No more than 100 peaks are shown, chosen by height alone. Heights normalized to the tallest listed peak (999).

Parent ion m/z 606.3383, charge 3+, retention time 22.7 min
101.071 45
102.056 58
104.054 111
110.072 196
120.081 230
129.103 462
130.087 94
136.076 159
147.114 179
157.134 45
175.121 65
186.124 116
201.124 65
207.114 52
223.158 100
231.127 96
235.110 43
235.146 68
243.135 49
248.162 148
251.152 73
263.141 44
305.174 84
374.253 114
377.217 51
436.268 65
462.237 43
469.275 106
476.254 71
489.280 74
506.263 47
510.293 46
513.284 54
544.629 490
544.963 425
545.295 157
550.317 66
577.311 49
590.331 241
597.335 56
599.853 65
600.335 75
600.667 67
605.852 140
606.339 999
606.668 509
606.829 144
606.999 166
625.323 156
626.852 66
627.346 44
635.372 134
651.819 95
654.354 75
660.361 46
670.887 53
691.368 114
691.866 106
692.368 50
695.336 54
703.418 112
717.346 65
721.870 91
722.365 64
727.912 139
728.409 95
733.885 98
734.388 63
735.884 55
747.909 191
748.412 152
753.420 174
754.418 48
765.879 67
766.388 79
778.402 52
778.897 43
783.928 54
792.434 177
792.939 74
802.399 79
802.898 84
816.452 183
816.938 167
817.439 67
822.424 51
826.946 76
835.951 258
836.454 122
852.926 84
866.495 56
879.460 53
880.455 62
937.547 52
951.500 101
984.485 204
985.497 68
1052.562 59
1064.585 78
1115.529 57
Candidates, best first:
1) GKHIEVTDALKDYVTK (very strong, 99%)
Modified residues: none; Monoisotopic mass: 1815.9731 Da; Matched intensity: 60%; Bonds covered: 14 of 15; Protein's organism: Acididesulfobacillus acetoxydans
Peak labels:
102.06 E immonium
110.07 H immonium
129.10 y1-H2O
130.09 y1-NH3
136.08 Y immonium
147.11 y1
186.12 b2
248.16 y2
305.17 b3-H2O
377.22 y6(2+)
436.27 b4
469.28 y8(2+)
476.25 b9(2+)
506.26 int. KDYV
510.29 y4
544.63 y14(3+)
544.96 y14(3+) M+1
545.30 y14(3+) M+2
577.31 y10(2+)
600.34 precursor-H2O(3+)
600.67 precursor-H2O(3+) M+1
606.34 precursor(3+)
606.67 precursor(3+) M+1
607.00 precursor(3+) M+2
625.32 y5
626.85 y11(2+)
654.35 b12(2+)
691.37 y12(2+)
691.87 y12(2+) M+1
692.37 y12(2+) M+2
735.88 b13(2+)
747.91 y13(2+)
748.41 y13(2+) M+1
753.42 y6
754.42 y6 M+1
816.45 y14(2+)
826.95 b15-H2O(2+)
835.95 b15(2+)
836.45 b15(2+) M+1
866.50 y7
880.46 b8
937.55 y8
951.50 b9
1052.56 y9
1064.59 b10
Probably co-isolated: VYIHVADADMLTDARK (3+, m/z 606.65): b2 263.14, y3 374.25, y4 489.28, b4 513.28, y5 590.33, y6 703.42, b9 984.49, b10 1115.53

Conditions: Sample organism: Acididesulfobacillus acetoxydans. The enzyme used for digestion was trypsin. MS instrument: Orbitrap Exploris 480 | fragmentation: HCD.